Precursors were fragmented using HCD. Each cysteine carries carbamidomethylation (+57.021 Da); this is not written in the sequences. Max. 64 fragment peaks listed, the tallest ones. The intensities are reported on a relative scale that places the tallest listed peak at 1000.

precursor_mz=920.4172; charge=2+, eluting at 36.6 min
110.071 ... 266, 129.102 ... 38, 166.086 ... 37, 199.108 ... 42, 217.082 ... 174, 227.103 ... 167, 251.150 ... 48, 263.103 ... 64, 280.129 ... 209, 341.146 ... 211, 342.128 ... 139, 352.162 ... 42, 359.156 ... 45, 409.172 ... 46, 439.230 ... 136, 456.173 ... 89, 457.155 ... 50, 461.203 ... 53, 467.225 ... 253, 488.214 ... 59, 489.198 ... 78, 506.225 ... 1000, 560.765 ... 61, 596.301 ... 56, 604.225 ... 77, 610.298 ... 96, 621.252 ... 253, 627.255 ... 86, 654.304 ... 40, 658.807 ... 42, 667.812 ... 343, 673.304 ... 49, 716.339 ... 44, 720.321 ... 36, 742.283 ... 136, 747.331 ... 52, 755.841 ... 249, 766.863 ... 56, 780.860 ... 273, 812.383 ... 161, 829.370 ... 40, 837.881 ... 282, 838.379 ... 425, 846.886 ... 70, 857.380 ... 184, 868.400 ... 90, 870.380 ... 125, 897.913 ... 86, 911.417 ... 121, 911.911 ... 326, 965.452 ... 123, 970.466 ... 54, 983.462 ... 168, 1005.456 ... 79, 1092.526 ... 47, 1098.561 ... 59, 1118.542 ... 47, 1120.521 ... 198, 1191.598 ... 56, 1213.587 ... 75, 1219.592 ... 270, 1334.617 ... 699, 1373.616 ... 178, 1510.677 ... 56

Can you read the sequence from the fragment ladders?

The precursor at m/z 920.4172, charge 2+, has a neutral mass of 1838.820 Da.

y ions read from the C-terminal end; the starting point is water plus a proton (19.018):
y1 166.086: +147.068 = F
y2 280.129: +114.043 = N
y3 409.172: +129.043 = E
y4 506.225: +97.053 = P
y5 621.252: +115.027 = D
y6 720.321: +99.069 = V
y7 857.380: +137.059 = H
y8 970.466: +113.086 = L/I
y9 1098.561: +128.095 = K
y10 1213.587: +115.026 = D
y11 1373.616: +160.029 = C(+57.02)
y12 1510.677: +137.061 = H
Spacing between the final y ion and MH+: 329.15 = a stretch of undetermined residues

Here is the b series, read from the N-terminus and starting from a proton (1.007):
b2 217.082: +216.075 = maybe D + T, or E + S; order not shown
b4 467.225: +250.143 = maybe H + L/I; order not shown
b5 627.255: +160.030 = C(+57.02)
b6 742.283: +115.028 = D
b7 870.380: +128.097 = K
b8 983.462: +113.082 = L/I
b9 1120.521: +137.059 = H
b10 1219.592: +99.071 = V
b11 1334.617: +115.025 = D

Given the precursor mass, the b ion at 217.082 and the y ion at 1510.677 break bonds that are 113.08 apart: L/I

Result: <216.075>LHCDKLHVDPENF, incomplete where a mass is shown. L stands for leucine or isoleucine, which have the same mass.

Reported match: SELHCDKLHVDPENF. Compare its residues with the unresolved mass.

SE accounts for the 216.075 gap (calc. 216.075).
Calculated mass 1838.826 Da; observed 1838.820 Da.

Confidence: 0.99
Ion assignments:
| m/z | ion |
|---|---|
| 110.071 | H immonium |
| 166.086 | y1 |
| 199.108 | int PE-CO |
| 217.082 | b2 |
| 227.103 | int PE |
| 251.150 | int LH |
| 263.103 | y2-NH3 |
| 280.129 | y2 |
| 341.146 | int PEN |
| 342.128 | int DPE |
| 352.162 | int HVD |
| 409.172 | y3 |
| 439.230 | a4 |
| 456.173 | int DPEN |
| 467.225 | b4 |
| 488.214 | y4-H2O |
| 489.198 | y4-NH3 |
| 506.225 | y4 |
| 560.765 | b9 2+ |
| 604.225 | y5-NH3 |
| 610.298 | b10 2+ |
| 621.252 | y5 |
| 627.255 | b5 |
| 658.807 | b11-H2O 2+ |
| 667.812 | b11 2+ |
| 716.339 | b12 2+ |
| 720.321 | y6 |
| 742.283 | b6 |
| 747.331 | y12-NH3 2+ |
| 755.841 | y12 2+ |
| 780.860 | b13 2+ |
| 812.383 | y13 2+ |
| 829.370 | b14-NH3 2+ |
| 837.881 | b14 2+ |
| 838.379 | b14 2+ isotope |
| 857.380 | y7 |
| 868.400 | y14-NH3 2+ |
| 870.380 | b7 |
| 911.417 | prec-H2O 2+ |
| 911.911 | prec-NH3 2+ |
| 965.452 | b8-H2O |
| 970.466 | y8 |
| 983.462 | b8 |
| 1092.526 | a9 |
| 1098.561 | y9 |
| 1120.521 | b9 |
| 1191.598 | a10 |
| 1213.587 | y10 |
| 1219.592 | b10 |
| 1334.617 | b11 |
| 1373.616 | y11 |
| 1510.677 | y12 |